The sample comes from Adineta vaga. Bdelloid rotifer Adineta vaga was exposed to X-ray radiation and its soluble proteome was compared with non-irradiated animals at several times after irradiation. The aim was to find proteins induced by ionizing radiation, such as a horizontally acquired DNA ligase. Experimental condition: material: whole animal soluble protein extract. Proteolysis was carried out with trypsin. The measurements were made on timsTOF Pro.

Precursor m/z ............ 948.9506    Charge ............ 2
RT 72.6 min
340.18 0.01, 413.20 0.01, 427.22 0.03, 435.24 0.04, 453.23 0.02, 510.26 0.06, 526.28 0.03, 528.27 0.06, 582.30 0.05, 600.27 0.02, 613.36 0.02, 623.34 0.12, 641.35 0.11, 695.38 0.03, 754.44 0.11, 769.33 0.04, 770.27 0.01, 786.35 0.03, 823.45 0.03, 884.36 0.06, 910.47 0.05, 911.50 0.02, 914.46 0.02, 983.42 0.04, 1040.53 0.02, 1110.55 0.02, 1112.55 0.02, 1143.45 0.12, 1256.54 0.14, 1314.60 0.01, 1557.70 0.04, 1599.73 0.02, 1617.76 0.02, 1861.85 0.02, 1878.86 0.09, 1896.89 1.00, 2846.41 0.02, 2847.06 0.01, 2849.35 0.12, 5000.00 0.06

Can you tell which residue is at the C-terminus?
Arginine, i.e. R.

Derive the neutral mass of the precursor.
A neutral mass of 1895.887 Da follows from (m/z − 1.00728) × 2.

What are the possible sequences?
PLESTIIC[+57.0215]VDNSDFMR, secure

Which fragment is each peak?
340.18: b3
427.22: b4
453.23: y3
510.26: b5-H2O
528.27: b5
613.36: a6
623.34: b6-H2O
641.35: b6
754.44: b7
769.33: y6
884.36: y7
914.46: b8
983.42: y8
1110.55: b10-H2O
1143.45: y9
1256.54: y10
1557.70: y13
1896.89: p

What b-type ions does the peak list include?
b3, b4, b5, b6, b7 and b8.

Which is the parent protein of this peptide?
26S proteasome non-ATPase regulatory subunit 4 (EDS130_LOCUS21575, A0A813V096, Adineta ricciae), residues 2 to 17.